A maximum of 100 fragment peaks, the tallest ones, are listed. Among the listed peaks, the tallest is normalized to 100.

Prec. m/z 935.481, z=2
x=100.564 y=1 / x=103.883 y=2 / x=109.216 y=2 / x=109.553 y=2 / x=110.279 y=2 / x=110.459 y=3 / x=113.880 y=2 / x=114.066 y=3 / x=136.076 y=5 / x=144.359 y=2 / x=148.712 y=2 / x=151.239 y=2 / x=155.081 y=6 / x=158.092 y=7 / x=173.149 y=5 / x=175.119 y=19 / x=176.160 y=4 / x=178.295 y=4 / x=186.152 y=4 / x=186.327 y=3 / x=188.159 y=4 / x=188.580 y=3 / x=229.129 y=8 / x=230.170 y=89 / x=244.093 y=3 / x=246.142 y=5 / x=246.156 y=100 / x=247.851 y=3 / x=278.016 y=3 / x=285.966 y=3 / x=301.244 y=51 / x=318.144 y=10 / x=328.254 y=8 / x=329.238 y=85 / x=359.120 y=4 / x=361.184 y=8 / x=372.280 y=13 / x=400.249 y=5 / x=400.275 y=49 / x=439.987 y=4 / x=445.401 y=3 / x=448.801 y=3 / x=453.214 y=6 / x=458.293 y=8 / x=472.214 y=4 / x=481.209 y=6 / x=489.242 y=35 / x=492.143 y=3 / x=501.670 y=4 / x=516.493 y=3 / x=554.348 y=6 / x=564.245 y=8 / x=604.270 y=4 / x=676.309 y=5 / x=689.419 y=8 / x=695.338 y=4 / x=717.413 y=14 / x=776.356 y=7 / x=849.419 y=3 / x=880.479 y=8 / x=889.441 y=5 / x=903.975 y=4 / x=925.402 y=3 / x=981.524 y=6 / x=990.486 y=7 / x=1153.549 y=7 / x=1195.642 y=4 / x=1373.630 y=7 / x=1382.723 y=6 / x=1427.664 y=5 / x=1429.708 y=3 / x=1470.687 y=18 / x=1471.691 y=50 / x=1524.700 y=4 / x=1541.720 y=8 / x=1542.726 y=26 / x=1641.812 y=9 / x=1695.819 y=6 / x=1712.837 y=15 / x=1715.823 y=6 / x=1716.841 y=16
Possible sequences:
#1 [+229.1629]-VAPGYYTLTADQDAR - 99%
Molecular formula: C80[13C]4H129N20[15N]O27
Theoretical neutral mass: 1868.9471 Da
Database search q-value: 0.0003
Protein match: Integrin beta (ITGB4, A0A8C0M6I2)
Assigned peaks:
| m/z | ion |
|---|---|
| 136.076 | immonium Y |
| 155.081 | int(PG) |
| 158.092 | y(1)-NH3 |
| 175.119 | y(1) |
| 229.129 | y(2)-NH3 |
| 230.170 | whole tag |
| 244.093 | int(DQ) |
| 246.156 | y(2) |
| 301.244 | a(1) |
| 318.144 | int(PGY) |
| 329.238 | b(1) |
| 359.120 | int(DQD) |
| 361.184 | y(3) |
| 372.280 | a(2) |
| 400.275 | b(2) |
| 472.214 | y(4)-NH3 |
| 481.209 | int(PGYY) |
| 489.242 | y(4) |
| 554.348 | b(4) |
| 604.270 | y(5) |
| 689.419 | a(5) |
| 695.338 | int(PGYYTL) |
| 717.413 | b(5) |
| 776.356 | y(7) |
| 880.479 | b(6) |
| 889.441 | y(8) |
| 981.524 | b(7) |
| 990.486 | y(9) |
| 1153.549 | y(10) |
| 1373.630 | y(12) |
| 1470.687 | y(13) |
| 1524.700 | y(14)-NH3 |
| 1541.720 | y(14) |

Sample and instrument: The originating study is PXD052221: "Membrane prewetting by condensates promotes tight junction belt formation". This one is from Canis lupus familiaris. Conditions of this sample: strain: MDCK-II. Protease for the digest: trypsin. The mass spectrometer was Orbitrap Fusion Lumos.